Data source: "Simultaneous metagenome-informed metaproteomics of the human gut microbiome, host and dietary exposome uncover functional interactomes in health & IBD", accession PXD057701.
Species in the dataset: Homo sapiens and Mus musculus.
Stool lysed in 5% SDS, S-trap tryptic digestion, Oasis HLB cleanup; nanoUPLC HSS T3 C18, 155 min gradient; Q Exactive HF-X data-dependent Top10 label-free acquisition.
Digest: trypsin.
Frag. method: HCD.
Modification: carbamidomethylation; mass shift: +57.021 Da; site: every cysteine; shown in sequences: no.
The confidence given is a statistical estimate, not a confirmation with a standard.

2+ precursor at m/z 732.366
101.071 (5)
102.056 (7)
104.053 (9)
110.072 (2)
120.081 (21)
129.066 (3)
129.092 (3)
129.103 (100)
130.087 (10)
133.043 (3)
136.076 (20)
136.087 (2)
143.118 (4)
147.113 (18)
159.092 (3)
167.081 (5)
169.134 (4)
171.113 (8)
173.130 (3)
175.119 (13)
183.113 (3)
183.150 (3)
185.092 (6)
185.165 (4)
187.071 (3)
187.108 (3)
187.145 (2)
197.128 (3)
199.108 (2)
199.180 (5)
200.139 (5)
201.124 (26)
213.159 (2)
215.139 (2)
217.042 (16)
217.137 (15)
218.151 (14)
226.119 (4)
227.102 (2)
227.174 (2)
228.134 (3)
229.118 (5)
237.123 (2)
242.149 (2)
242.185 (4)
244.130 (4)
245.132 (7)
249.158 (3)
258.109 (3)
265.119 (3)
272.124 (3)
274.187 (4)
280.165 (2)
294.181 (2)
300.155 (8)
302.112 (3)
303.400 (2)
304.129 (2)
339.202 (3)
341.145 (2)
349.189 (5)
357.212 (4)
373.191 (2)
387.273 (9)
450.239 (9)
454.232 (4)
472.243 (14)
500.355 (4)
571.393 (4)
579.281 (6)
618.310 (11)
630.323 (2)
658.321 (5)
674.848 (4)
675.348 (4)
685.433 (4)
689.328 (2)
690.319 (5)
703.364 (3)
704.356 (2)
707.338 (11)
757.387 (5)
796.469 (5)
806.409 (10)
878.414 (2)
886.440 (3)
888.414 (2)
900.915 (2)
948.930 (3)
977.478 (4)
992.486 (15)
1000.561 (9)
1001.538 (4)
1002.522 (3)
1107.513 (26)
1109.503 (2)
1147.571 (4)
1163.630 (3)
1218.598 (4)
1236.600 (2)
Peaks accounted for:
imm. Q	101.071
imm. E	102.056
imm. M	104.053
y(1)-H2O	129.103
y(1)-NH3	130.087
y(1)	147.113
imm. W	159.092
y(2)-H2O	200.139
a(2)	201.124
y(2)	218.151
b(2)	229.118
b(3)-H2O	339.202
y(3)	349.189
b(3)	357.212
y(4)	450.239
b(4)-H2O	454.232
b(4)	472.243
y(5)	579.281
y(10) 2+	618.310
a(5)	630.323
b(5)	658.321
y(11) 2+	674.848
y(11) 2+ isotope	675.348
y(6)-H2O	689.328
y(6)-NH3	690.319
y(6)	707.338
b(6)	757.387
y(7)	806.409
y(8)	992.486
y(9)	1107.513
y(10)-NH3	1218.598
Peptide call: DLKDWVQETMAK
Match probability: 0.99
Modifications: none
Source protein: Haptoglobin (Hp, Q61646)
Precursor neutral mass: 1462.717 Da
Specificity: one end was not made by the enzyme
Order taken from the database: none